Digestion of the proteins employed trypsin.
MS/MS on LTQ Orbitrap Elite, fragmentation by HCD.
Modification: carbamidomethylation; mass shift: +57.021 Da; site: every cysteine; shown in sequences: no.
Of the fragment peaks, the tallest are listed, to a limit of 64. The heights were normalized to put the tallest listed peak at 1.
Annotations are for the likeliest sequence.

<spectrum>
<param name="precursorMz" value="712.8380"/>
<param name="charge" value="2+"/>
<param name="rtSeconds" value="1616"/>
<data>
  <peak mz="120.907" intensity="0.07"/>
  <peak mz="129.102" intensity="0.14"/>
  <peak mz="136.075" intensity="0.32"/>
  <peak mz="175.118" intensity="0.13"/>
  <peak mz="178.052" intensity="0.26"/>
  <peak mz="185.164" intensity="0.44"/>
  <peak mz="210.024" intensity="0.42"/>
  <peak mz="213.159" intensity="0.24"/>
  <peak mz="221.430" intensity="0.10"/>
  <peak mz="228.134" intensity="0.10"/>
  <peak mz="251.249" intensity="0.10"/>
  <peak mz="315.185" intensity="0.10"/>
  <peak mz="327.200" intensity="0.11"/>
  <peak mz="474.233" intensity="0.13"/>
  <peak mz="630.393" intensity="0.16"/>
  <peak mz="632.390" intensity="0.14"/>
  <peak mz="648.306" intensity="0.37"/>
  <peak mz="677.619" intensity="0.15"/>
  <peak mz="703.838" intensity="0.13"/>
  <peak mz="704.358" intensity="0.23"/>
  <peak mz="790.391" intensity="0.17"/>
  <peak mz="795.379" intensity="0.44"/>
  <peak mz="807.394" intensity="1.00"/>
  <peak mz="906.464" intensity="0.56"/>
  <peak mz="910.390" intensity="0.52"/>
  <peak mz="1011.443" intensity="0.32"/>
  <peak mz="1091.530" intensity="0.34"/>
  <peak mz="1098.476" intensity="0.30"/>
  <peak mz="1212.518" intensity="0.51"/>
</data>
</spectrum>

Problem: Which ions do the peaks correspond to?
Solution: y1 (175.118), y6 (648.306), y8 (910.390), y9 (1011.443), y10 (1098.476), y11 (1212.518), b2 (213.159), b3 (327.200), a2 (185.164), parent-H2O²⁺ (703.838), internal-LN (228.134)

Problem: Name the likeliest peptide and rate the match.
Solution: VLNSTDFGSSQNR
Certainty: 0.99